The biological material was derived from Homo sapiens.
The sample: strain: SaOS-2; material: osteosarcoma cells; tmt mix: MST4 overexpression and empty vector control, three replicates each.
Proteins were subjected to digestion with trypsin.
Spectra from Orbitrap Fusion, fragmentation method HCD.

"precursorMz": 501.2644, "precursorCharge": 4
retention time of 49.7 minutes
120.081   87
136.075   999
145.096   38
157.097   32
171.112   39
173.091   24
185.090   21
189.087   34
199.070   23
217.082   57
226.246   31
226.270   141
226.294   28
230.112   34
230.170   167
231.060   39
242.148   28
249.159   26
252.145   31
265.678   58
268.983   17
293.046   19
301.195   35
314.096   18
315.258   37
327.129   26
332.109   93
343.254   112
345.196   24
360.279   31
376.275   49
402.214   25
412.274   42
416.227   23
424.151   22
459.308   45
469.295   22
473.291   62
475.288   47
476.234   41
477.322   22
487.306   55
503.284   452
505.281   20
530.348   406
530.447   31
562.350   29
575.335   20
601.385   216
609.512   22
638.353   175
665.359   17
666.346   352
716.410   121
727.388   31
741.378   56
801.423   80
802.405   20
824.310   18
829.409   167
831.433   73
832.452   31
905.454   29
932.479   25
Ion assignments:
376.275,y1
459.308,y2
530.348,y3
265.678,y3++
601.385,y4
301.195,y4++
716.410,y5
831.433,y6
416.227,y6++
932.479,y7
343.254,b1
503.284,b2
666.346,b3
829.409,b4
741.378,y12-H2O++
315.258,a1
475.288,a2
638.353,a3
145.096,int. AT-CO
171.112,int. IG
173.091,int. AT
189.087,int. TD-CO
199.070,int. TD-H2O
217.082,int. TD
230.112,int. GAT
231.060,int. DD
242.148,int. IGA
314.096,int. TDD-H2O
332.109,int. TDD
136.075,imm Y
230.170,cleaved tag
Peptide: [TMT6plex]-LC[Carbamidomethyl]YYIGATDDAAT[Dehydrated]K[TMT6plex] (confidence 85%)
PTMs: a TMT 6/10/11-plex tag on the N-terminus, carbamidomethylation on C2, dehydration on T13 and a TMT 6/10/11-plex tag on K14; Calculated monoisotopic mass: 2001.0283 Da; Precursor mass error: +0.1 ppm; Intensity explained: 78%; From protein: Mesencephalic astrocyte-derived neurotrophic factor (MANF, P55145); Observed mass: 2001.028 Da